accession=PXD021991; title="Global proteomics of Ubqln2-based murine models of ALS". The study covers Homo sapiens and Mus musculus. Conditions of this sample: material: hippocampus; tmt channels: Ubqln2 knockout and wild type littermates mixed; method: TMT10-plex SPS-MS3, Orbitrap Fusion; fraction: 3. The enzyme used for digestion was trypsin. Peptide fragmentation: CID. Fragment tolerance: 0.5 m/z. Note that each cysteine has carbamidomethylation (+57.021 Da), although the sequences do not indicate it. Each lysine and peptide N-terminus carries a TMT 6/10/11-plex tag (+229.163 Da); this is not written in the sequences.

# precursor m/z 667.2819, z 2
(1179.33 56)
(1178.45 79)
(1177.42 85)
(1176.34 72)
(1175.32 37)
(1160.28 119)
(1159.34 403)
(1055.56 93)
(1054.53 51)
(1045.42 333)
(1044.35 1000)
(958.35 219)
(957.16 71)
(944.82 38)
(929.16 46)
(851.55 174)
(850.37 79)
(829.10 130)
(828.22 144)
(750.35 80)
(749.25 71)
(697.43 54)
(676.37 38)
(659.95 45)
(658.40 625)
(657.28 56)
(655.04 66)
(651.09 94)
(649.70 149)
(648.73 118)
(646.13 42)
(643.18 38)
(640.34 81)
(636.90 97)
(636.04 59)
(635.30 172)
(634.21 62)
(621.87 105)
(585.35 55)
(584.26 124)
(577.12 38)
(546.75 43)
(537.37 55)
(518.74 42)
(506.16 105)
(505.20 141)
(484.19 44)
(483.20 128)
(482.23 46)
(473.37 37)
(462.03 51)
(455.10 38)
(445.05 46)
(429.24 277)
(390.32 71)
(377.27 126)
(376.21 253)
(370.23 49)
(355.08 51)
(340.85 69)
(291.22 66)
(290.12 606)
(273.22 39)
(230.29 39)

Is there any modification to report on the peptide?
No.

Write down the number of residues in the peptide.
Residues: 8.

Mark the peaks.
290.12 -> y2+; 506.16 -> y4+; 828.22 -> b4+; 1044.35 -> b6+; 1159.34 -> b7+; 658.40 -> p-H2O++; 1045.42 -> b6+ 13C; 1160.28 -> b7+ 13C

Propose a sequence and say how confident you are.
CFCMTDDR (0.98)

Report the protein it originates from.
Ankyrin-3 (Ank3, G5E8K5, Mus musculus), residues 1331 to 1338.